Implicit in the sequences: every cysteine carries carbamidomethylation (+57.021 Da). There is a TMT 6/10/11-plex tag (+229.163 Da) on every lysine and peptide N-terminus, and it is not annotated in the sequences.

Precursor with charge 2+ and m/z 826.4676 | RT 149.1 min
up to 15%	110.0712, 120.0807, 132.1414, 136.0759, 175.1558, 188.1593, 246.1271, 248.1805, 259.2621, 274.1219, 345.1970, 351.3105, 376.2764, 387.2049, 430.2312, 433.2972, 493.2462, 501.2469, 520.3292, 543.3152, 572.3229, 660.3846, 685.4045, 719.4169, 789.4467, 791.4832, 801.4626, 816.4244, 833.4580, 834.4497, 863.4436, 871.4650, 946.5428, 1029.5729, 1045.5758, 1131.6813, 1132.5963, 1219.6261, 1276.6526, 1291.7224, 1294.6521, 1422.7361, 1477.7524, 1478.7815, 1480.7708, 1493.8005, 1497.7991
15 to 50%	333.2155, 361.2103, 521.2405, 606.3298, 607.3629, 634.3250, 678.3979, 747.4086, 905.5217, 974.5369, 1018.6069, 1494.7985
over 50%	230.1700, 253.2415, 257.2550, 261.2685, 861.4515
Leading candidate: MCLLNIASSGK, 99%
Modified residues: only the fixed ones | Formula: C65[13C]8H128N16[15N]2O20S2 | Monoisotopic mass: 1650.9203 Da | Mass error: +0.2 ppm | Bond coverage: 10 of 10 | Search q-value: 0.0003 | Order not shown by the fragments: none
Labelled peaks: whole tag at 230.17; internal CL-CO at 246.13; internal CL at 274.12; a1 at 333.22; b1 at 361.21; y1 at 376.28; internal CLL at 387.20; y2 at 433.30; a2 at 493.25; internal CLLN at 501.25; y3 at 520.33; b2 at 521.24; a3 at 606.33; y4 at 607.36; b3 at 634.33; y5-H2O at 660.38; y5 at 678.40; a4 at 719.42; b4 at 747.41; y6 at 791.48; a5 at 833.46; b5 at 861.45; y7 at 905.52; a6 at 946.54; b6 at 974.54; y8 at 1018.61; b7 at 1045.58; y9 at 1131.68; b8 at 1132.60; b9 at 1219.63; b10 at 1276.65; y10 at 1291.72

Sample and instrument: The biological material was derived from Mytilus galloprovincialis. Sample conditions: run type: fraction series; material: gills; mixed conditions: control, solvent control (acetone) and TDCPP 10 µg/L at 7 and 28 days; extract: high pH reversed-phase peptide fraction; fraction: fraction 8. Digestion of the proteins employed trypsin. Note that the instrument was LTQ Orbitrap Elite.